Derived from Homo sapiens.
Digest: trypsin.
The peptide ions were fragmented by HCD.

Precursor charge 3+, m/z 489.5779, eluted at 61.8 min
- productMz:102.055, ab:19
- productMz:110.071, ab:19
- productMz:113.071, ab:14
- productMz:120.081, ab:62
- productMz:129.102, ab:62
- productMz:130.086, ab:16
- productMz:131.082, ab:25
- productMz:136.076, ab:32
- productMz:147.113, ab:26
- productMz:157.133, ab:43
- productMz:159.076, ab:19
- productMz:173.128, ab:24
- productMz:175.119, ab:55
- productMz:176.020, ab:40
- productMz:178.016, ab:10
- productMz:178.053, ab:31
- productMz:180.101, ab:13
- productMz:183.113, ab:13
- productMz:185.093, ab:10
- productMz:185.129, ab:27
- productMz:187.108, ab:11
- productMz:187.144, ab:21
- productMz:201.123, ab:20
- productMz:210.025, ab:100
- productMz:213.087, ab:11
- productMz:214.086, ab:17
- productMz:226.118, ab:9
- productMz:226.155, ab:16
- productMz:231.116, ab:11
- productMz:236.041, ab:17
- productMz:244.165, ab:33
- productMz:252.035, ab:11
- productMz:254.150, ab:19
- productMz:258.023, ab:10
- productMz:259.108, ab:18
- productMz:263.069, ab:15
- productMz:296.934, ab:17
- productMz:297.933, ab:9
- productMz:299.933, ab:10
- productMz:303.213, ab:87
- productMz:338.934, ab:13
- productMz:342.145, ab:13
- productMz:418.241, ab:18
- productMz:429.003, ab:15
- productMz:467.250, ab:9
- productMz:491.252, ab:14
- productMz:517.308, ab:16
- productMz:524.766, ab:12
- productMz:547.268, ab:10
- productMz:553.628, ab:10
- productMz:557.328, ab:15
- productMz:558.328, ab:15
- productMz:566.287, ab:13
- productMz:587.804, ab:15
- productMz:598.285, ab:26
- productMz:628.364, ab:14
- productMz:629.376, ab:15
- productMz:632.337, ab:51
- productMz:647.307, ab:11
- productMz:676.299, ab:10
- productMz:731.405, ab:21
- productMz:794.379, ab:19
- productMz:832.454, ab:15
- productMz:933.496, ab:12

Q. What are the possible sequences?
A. GTIM[+15.9949]DTTVDVDKR 99%

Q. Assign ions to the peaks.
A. 175.12 y1, 303.21 y2, 418.24 y3, 517.31 y4, 632.34 y5, 731.41 y6, 832.45 y7, 933.50 y8, 467.25 y8^2, 524.77 y9^2, 598.29 y10^2, 159.08 b2, 566.29 y10-CH4SO^2, 254.15 b3-H2O, 131.08 a2, 244.17 a3